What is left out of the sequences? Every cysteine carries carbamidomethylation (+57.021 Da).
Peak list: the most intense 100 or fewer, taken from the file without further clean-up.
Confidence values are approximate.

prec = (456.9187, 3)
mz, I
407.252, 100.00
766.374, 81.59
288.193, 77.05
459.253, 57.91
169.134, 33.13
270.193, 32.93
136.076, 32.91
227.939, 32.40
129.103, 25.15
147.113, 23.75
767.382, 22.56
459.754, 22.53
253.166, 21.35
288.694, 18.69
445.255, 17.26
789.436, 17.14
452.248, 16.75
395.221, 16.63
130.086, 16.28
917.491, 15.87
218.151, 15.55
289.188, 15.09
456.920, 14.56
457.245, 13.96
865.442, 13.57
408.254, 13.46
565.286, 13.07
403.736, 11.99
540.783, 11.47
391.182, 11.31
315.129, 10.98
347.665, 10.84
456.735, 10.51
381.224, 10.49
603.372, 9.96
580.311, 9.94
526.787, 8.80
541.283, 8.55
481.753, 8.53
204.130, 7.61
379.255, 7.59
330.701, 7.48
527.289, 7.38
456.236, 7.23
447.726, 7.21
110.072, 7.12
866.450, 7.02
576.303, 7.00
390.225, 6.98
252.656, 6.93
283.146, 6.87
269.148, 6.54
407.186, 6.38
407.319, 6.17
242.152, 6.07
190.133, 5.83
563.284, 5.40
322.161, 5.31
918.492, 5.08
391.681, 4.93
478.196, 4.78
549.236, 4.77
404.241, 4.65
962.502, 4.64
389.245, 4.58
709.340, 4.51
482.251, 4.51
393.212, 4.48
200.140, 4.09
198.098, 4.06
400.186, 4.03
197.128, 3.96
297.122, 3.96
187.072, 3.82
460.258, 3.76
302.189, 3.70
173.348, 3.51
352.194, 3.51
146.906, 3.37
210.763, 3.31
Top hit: LRHPVGEQYAAK, 99%
Modified residues: none
Monoisotopic mass: 1367.7310 Da
Error: +2.4 ppm
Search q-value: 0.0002
Peak identities: 147.113 [y1] | 218.151 [y2] | 289.188 [y3] | 452.248 [y4] | 580.311 [y5] | 766.374 [y7] | 865.442 [y8] | 962.502 [y9] | 481.753 [y9^2] | 270.193 [b2] | 407.252 [b3] | 204.130 [b3^2] | 252.656 [b4^2] | 603.372 [b5] | 302.189 [b5^2] | 330.701 [b6^2] | 789.436 [b7] | 395.221 [b7^2] | 917.491 [b8] | 459.253 [b8^2] | 540.783 [b9^2] | 576.303 [b10^2] | 129.103 [y1-H2O] | 130.086 [y1-NH3] | 200.140 [y2-H2O] | 563.284 [y5-NH3] | 253.166 [b2-NH3] | 389.245 [b3-H2O] | 390.225 [b3-NH3] | 379.255 [a3] | 456.920 [p^3] | 169.134 [internal PV-CO] | 187.072 [internal GE] | 197.128 [internal PV] | 297.122 [internal GEQ-H2O] | 315.129 [internal GEQ] | 478.196 [internal GEQY] | 110.072 [imm. H] | 136.076 [imm. Y] | 408.254 [b3+i] | 459.754 [b8^2+i] | 460.258 [b8^2+2i] | 482.251 [y9^2+i] | 541.283 [b9^2+i] | 767.382 [y7+i] | 866.450 [y8+i] | 918.492 [b8+i]

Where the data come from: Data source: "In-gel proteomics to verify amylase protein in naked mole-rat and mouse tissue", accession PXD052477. The study covers Mus musculus and Heterocephalus glaber. Cleaved with trypsin. Instrument: Orbitrap Exploris 480, HCD.